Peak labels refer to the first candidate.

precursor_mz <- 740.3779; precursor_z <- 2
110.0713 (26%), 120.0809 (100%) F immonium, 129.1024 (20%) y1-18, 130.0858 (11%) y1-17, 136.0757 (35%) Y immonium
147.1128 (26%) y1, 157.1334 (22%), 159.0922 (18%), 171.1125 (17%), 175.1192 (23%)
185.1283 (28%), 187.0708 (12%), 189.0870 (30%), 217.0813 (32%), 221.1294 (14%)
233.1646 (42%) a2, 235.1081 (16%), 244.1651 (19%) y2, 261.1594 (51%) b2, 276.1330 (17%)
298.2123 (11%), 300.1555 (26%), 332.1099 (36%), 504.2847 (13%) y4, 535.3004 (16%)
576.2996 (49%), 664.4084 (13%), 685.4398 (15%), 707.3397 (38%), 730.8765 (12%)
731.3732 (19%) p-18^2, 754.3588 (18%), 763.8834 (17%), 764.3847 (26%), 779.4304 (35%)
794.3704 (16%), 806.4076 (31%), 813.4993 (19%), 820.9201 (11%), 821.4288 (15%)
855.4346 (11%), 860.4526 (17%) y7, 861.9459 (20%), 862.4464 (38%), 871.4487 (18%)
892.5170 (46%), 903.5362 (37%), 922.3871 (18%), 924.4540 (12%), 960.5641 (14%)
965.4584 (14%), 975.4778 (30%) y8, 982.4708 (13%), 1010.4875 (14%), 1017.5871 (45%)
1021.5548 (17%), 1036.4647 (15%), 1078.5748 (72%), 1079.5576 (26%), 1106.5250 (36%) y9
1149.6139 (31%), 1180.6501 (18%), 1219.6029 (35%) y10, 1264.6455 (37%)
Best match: IFLMDLNEPYPK [fairly confident]
Modified residues: none; Molecular formula: C70H106N14O19S; Monoisotopic mass: 1478.7479 Da; Intensity explained: 28%; Backbone bonds with an ion: 7 of 11; Protein match: Serum paraoxonase/lactonase 3 (Pon3, Q68FP2); Residues: 85-96; Precursor neutral mass: 1478.741 Da
Likely interfering peptide: SEDAGELDFSGLLK [z=2] - b2 217.0813 | b3 332.1099 | y7 779.4304 | y8 892.5170 | y9 1021.5548 | y10 1078.5748 | y11 1149.6139 | y12 1264.6455

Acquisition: Sample: Rattus norvegicus. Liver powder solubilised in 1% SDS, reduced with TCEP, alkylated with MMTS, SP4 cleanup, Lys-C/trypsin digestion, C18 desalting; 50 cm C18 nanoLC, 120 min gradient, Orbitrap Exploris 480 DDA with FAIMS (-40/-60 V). Experimental condition: strain: BXH6 recombinant inbred; material: liver; genotype: Tuft1 nonsense mutant. The proteins were cleaved with trypsin. The fragmentation method was HCD, and the measurements were made on Orbitrap Exploris 480.